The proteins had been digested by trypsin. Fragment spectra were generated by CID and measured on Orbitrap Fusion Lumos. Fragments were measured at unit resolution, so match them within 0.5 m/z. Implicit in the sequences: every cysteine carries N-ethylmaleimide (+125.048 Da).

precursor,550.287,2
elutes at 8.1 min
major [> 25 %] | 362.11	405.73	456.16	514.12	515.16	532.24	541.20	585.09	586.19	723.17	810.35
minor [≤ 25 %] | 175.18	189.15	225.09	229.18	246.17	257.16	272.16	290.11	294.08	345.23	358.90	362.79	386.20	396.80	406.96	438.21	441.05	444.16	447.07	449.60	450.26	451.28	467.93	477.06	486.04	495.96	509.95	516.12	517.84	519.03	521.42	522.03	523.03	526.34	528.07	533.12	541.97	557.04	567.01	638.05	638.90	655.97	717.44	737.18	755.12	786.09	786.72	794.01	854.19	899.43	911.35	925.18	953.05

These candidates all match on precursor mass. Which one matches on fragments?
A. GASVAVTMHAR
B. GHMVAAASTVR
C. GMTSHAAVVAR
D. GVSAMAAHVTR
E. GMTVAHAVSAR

GMTSHAAVVAR, candidate C. The b and y ion matches total 10 for A, 8 for B, 23 for C, 4 for D and 11 for E.

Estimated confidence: secure, 99%
What each peak is: 246.17 -> y_2 +AR | 345.23 -> y_3 +V | 444.16 -> y_4 +V | 515.16 -> y_5 +A | 586.19 -> y_6 +A | 723.17 -> y_7 +H | 362.11 -> y_7^2 | 810.35 -> y_8 +S | 405.73 -> y_8^2 | 911.35 -> y_9 +T | 456.16 -> y_9^2 | 290.11 -> b_3 +GMT | 514.12 -> b_5 +SH | 585.09 -> b_6 +A | 655.97 -> b_7 +A | 755.12 -> b_8 +V | 854.19 -> b_9 +V | 925.18 -> b_10 +A | 358.90 -> b_4-H2O | 495.96 -> b_5-H2O | 567.01 -> b_6-H2O | 638.05 -> b_7-H2O | 737.18 -> b_8-H2O | 486.04 -> a_5 | 541.20 -> precursor-H2O^2 | 516.12 -> y_5 iso1